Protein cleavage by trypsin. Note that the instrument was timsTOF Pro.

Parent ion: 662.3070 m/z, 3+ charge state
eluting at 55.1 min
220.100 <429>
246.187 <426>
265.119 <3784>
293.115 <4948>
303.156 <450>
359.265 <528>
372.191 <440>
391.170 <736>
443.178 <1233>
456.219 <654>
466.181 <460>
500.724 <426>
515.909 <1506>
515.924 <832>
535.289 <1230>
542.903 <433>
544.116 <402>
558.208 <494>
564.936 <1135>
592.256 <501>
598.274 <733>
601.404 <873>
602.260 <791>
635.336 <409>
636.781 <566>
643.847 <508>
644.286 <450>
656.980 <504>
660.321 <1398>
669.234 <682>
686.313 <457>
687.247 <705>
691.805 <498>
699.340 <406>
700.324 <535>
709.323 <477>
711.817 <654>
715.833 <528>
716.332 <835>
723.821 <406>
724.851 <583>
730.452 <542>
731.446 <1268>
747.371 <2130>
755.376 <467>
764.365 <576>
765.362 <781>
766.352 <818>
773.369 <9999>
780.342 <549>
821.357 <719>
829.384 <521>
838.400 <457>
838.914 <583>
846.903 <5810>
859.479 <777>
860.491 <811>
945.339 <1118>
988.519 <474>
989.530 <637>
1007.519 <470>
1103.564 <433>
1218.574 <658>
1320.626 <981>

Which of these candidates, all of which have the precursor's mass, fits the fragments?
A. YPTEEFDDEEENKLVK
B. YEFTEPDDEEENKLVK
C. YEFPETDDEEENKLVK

C fits best. The matched b and y ions number 7 for A, 10 for B and 12 for C.

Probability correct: 99%
Peak labels: y3 at 359.265 | y5 at 601.404 | y6 at 730.452 | y7 at 859.479 | y8 at 988.519 | y9 at 1103.564 | y10 at 1218.574 | y11²⁺ at 660.321 | y12²⁺ at 724.851 | y13²⁺ at 773.369 | y14²⁺ at 846.903 | y14³⁺ at 564.936 | b2 at 293.115 | y12-H2O²⁺ at 715.833 | y12-NH3²⁺ at 716.332 | y13-H2O²⁺ at 764.365 | y14-NH3²⁺ at 838.400 | a2 at 265.119 | int. ENK at 372.191 | int. PETD at 443.178 | int. PETDD at 558.208 | int. PETDDE at 687.247